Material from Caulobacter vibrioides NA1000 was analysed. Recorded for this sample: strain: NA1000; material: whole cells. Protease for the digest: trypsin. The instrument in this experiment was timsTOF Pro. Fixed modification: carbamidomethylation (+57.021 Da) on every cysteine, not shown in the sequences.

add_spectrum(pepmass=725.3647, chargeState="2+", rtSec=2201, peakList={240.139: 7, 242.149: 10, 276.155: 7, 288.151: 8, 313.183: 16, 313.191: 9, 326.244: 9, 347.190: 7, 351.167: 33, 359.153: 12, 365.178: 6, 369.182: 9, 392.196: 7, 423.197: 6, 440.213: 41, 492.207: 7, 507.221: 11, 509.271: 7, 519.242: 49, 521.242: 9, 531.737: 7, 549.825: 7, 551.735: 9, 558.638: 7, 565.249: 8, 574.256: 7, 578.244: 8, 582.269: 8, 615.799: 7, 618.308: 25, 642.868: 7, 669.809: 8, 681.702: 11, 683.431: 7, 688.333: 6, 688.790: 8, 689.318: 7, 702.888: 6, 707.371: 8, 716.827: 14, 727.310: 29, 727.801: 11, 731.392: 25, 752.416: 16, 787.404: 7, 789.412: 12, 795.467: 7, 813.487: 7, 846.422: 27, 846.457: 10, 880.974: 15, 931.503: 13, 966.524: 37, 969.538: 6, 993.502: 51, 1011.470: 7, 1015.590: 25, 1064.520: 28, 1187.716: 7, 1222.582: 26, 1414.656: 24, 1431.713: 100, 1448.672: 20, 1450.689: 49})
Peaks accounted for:
- y2, 276.155
- y3, 347.190
- b4-NH3, 369.182
- b5-NH3, 440.213
- y5, 519.242
- y6, 618.308
- y7, 731.392
- y8, 846.422
- b9, 931.503
- y9, 993.502
- y10, 1064.520
- y12, 1222.582
Rank 1: QVSAAFDIVGDAEK
Certainty: 99%
Competing matches: nothing close
Modifications: none
Theoretical neutral mass: 1448.7147 Da
Mass error: +0.1 ppm
Explained intensity: 31%
Bond coverage: 9 of 13
Protein match: DnaJ-class molecular chaperone (CCNA_02860, A0A0H3CBN0)
Measured neutral mass: 1448.715 Da
Residues whose order the peaks leave open: Q1-V2, S3-A4, G10-D11, E13-K14